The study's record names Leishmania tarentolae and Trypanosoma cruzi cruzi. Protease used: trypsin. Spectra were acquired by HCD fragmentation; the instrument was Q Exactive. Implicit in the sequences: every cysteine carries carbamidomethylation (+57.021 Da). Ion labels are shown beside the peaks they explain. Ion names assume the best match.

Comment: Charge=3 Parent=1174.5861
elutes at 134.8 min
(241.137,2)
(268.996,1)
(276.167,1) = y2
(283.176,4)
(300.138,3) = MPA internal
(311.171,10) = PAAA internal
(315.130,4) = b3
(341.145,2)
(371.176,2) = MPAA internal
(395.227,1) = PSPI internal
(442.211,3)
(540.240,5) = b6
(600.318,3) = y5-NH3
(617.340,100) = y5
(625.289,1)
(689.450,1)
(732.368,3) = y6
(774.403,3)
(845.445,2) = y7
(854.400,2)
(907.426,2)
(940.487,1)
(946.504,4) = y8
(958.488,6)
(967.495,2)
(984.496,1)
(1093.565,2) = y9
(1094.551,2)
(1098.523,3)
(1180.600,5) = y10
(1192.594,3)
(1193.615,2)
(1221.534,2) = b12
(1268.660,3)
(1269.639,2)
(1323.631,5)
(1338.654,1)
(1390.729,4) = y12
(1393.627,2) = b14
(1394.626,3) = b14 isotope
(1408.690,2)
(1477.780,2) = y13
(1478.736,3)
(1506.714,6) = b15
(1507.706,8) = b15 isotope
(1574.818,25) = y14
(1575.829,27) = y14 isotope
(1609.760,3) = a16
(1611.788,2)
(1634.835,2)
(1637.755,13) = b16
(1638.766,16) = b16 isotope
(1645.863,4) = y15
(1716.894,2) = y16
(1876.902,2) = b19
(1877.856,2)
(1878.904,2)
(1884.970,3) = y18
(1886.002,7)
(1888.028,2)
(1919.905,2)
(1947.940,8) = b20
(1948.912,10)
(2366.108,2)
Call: DAQPGAPPERSDTAIMPAAAPSPISFTLDPPFTR 99%
Modifications: none
Calculated mass: 3520.7297 Da
Precursor error: +1.9 ppm
Cleavages seen: 18 of 33
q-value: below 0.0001
Stretches of unproven order: D1-Q3, P4-A6, P7-D12, T13-A14, P17-A18, P23-I24, P30-F32, T33-R34